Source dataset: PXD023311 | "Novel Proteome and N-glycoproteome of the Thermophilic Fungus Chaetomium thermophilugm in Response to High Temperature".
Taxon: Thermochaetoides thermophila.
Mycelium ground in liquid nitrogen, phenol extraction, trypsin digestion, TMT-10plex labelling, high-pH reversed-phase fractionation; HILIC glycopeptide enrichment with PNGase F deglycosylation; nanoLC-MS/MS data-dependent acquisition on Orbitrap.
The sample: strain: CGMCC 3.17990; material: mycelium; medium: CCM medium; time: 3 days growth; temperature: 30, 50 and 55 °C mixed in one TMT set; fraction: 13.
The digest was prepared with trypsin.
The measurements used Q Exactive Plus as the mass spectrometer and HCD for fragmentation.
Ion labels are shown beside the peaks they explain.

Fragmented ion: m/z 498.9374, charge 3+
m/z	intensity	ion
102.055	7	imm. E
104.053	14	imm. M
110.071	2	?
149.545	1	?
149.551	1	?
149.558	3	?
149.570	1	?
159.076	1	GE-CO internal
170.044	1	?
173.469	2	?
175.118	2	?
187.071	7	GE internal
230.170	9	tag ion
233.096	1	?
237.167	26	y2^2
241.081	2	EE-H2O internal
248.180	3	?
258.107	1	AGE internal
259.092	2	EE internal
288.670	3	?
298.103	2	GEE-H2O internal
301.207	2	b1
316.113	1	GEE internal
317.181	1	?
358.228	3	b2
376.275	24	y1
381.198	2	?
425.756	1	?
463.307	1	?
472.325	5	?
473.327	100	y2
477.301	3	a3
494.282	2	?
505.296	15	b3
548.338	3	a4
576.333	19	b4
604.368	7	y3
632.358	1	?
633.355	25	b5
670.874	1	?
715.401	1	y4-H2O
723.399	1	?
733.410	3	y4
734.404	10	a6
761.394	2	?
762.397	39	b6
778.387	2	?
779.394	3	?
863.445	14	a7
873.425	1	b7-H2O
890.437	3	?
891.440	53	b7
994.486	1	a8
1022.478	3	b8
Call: (tmt)-AGFAGEEMPK(tmt), high, 99%
Modifications: a TMT 6/10/11-plex tag on the N-terminus and a TMT 6/10/11-plex tag on K10
Molecular formula: C61[13C]8H109N13[15N]2O19S
Calculated monoisotopic mass: 1493.7954 Da
Share of listed intensity explained: 90%
Observed mass: 1493.790 Da
Order not shown by the fragments: none